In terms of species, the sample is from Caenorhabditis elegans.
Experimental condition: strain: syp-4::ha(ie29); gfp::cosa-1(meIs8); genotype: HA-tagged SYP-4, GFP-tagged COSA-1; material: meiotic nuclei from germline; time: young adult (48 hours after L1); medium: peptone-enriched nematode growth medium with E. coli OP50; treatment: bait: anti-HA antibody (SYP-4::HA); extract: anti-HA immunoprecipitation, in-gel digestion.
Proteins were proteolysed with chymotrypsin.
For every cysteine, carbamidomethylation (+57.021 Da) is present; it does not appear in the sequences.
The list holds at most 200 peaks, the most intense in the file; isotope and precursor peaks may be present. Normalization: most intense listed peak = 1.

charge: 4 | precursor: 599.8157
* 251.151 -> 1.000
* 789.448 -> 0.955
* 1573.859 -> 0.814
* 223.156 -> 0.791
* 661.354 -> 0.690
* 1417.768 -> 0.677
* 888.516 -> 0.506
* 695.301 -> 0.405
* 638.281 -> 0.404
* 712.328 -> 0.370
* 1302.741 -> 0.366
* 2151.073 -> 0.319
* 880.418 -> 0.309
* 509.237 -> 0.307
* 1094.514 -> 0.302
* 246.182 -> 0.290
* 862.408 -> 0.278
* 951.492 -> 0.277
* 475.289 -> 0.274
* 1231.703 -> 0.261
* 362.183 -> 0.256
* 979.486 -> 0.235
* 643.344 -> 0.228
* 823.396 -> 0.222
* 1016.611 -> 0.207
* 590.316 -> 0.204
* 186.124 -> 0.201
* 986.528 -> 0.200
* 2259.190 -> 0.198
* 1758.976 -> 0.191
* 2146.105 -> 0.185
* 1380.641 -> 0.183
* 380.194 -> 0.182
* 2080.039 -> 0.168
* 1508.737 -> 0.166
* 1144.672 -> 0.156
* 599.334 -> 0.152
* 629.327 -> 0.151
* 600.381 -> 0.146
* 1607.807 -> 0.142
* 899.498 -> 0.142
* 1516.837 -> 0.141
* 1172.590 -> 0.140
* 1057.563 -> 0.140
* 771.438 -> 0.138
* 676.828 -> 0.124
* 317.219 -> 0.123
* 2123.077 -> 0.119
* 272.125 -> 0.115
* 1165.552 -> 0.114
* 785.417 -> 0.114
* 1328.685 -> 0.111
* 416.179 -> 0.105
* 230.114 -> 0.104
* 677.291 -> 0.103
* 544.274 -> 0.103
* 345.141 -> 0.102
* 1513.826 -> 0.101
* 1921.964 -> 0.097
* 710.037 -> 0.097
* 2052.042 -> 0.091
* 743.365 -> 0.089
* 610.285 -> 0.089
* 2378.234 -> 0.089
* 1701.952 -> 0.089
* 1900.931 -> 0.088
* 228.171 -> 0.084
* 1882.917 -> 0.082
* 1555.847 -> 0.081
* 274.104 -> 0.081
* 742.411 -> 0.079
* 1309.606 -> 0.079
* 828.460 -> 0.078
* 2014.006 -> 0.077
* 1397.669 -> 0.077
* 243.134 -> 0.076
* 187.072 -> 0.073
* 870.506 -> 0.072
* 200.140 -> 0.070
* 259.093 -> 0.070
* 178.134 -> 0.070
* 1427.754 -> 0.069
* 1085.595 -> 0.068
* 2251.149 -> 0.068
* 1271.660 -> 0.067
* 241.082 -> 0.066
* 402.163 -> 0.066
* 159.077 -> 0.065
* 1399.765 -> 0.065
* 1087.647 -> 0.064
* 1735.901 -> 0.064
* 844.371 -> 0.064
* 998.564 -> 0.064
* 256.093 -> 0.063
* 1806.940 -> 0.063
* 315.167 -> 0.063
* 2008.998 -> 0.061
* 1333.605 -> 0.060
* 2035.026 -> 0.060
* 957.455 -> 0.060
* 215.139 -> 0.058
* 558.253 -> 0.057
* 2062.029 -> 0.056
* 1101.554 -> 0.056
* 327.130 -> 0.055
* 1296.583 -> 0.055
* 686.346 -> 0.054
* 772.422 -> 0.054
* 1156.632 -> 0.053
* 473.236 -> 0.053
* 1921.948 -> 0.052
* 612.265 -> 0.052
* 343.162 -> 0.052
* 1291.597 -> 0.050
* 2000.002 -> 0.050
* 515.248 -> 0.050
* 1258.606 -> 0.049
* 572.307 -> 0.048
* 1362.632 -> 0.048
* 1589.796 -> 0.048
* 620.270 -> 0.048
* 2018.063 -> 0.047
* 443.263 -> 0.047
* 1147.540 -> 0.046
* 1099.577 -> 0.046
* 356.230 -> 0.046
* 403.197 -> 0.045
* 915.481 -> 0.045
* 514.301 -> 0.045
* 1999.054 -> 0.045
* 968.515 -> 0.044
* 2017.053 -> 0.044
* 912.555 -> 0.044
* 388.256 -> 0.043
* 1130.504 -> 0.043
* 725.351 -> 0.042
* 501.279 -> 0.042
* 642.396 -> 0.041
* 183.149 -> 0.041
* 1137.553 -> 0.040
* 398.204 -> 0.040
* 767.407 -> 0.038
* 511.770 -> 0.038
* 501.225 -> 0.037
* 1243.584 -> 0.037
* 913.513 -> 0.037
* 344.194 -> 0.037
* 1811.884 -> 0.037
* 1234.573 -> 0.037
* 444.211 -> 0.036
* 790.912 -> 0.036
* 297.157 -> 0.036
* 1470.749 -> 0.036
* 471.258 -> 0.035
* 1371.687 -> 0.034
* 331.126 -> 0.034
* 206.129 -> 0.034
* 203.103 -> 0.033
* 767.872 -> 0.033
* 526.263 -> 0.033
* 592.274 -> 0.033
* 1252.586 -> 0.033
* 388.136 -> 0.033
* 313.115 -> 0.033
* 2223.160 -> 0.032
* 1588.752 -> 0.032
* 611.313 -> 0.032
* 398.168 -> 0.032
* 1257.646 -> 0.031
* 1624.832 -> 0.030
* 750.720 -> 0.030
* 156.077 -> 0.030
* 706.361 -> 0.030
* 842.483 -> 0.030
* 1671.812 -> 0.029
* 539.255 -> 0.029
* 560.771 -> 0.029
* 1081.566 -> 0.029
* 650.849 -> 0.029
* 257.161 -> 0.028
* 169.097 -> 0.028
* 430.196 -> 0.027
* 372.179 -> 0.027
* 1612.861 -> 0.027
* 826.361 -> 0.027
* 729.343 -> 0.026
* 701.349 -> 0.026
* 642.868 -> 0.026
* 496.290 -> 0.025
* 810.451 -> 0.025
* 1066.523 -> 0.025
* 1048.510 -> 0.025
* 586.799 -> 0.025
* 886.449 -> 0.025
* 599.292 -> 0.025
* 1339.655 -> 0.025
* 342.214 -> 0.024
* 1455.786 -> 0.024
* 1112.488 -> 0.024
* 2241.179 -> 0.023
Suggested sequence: HLEEEGKGVDASGAKVKADSAAVK (high)
Modified residues: none
Monoisotopic mass: 2395.2343 Da
Error: -0.3 ppm
Explained intensity: 73%
Bonds covered: 23 of 23
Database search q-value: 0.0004
Taxon: Caenorhabditis elegans
Measured neutral mass: 2395.234 Da
Cleavage: one end was not made by the enzyme
Residues the ladder does not order: none
Fragment annotation: 159.077 -> int(AS), 186.124 -> int(GK), 187.072 -> int(EG), 200.140 -> int(AK), 215.139 -> int(LE-CO), 223.156 -> a2, 228.171 -> y2-H2O, 230.114 -> int(SAA), 241.082 -> int(EE-H2O), 243.134 -> int(LE), 246.182 -> y2, 251.151 -> b2, 256.093 -> int(DAS-H2O), 257.161 -> int(GAK), 259.093 -> int(EE), 272.125 -> int(GVD), 274.104 -> int(DAS), 297.157 -> int(EGK-H2O), 315.167 -> int(EGK), 317.219 -> y3, 331.126 -> int(DASG), 342.214 -> int(GKGV), 343.162 -> int(GVDA), 344.194 -> int(SGAK), 345.141 -> int(ADSA), 356.230 -> int(GAKV), 362.183 -> b3-H2O, 372.179 -> int(LEE), 380.194 -> b3, 388.136 -> int(EEE), 388.256 -> y4, 403.197 -> b7-H2O(2+), 444.211 -> int(EEGK), 475.289 -> y5, 509.237 -> b4, 572.307 -> y6-H2O, 590.316 -> y6, 610.285 -> a5, 620.270 -> b5-H2O, 638.281 -> b5, 642.868 -> y14-H2O(2+), 643.344 -> y7-H2O, 661.354 -> y7, 677.291 -> b6-H2O, 695.301 -> b6, 750.720 -> b23(3+), 771.438 -> y8-H2O, 772.422 -> y8-NH3, 789.448 -> y8, 823.396 -> b7, 842.483 -> y18-H2O(2+), 862.408 -> b8-H2O, 870.506 -> y9-H2O, 880.418 -> b8, 888.516 -> y9, 951.492 -> a9, 979.486 -> b9, 1016.611 -> y10, 1066.523 -> a10, 1087.647 -> y11, 1094.514 -> b10, 1137.553 -> a11, 1144.672 -> y12, 1147.540 -> b11-H2O, 1165.552 -> b11, 1231.703 -> y13, 1234.573 -> b12-H2O, 1252.586 -> b12, 1291.597 -> b13-H2O, 1302.741 -> y14, 1309.606 -> b13, 1362.632 -> b14-H2O, 1380.641 -> b14, 1399.765 -> y15-H2O, 1417.768 -> y15, 1508.737 -> b15, 1516.837 -> y16, 1555.847 -> y17-H2O, 1573.859 -> y17, 1589.796 -> b16-H2O, 1607.807 -> b16, 1701.952 -> y18, 1735.901 -> b17, 1758.976 -> y19, 1806.940 -> b18, 1921.964 -> b19, 1999.054 -> y21-H2O, 2008.998 -> b20, 2017.053 -> y21, 2018.063 -> y21 13C, 2052.042 -> a21, 2062.029 -> b21-H2O, 2080.039 -> b21, 2123.077 -> a22, 2146.105 -> y22, 2151.073 -> b22, 2241.179 -> y23-H2O, 2259.190 -> y23